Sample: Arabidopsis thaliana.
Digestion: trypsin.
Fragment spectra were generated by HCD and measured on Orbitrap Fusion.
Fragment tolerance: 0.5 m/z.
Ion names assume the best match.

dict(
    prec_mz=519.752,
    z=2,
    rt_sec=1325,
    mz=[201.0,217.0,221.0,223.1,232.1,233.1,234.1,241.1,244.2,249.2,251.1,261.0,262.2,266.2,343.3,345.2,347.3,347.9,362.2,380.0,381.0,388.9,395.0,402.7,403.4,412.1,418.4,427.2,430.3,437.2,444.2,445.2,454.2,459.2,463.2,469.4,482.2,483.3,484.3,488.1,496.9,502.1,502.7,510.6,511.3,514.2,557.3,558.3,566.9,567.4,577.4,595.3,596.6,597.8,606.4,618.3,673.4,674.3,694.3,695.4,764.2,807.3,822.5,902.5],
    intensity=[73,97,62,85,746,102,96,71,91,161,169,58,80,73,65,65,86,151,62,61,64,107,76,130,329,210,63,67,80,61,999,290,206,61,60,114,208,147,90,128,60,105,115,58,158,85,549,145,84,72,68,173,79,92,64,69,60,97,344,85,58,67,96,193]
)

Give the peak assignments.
[(232.1, "y2 +GR"), (347.3, "y3 +D"), (444.2, "y4 +P"), (557.3, "y5 +L"), (694.3, "y6 +H"), (347.9, "y6++"), (822.5, "y7 +Q"), (469.4, "y8++ +D"), (217.0, "b2 +TD"), (345.2, "b3 +Q"), (482.2, "b4 +H"), (595.3, "b5 +L"), (807.3, "b7 +PD"), (427.2, "y4-NH3"), (674.3, "b6-H2O"), (454.2, "a4"), (445.2, "y4 M+1"), (558.3, "y5 M+1"), (695.4, "y6 M+1")]

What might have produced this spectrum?
TDQHLPDGR - near certain, 99%

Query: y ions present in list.
y2, y3, y4, y5, y6, y7 and y8.

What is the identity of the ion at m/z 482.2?
The peak at m/z 482.2 is the ion b4, which here means the first 4 residues (TDQH), charge 1+.

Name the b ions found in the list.
b2, b3, b4, b5 and b7.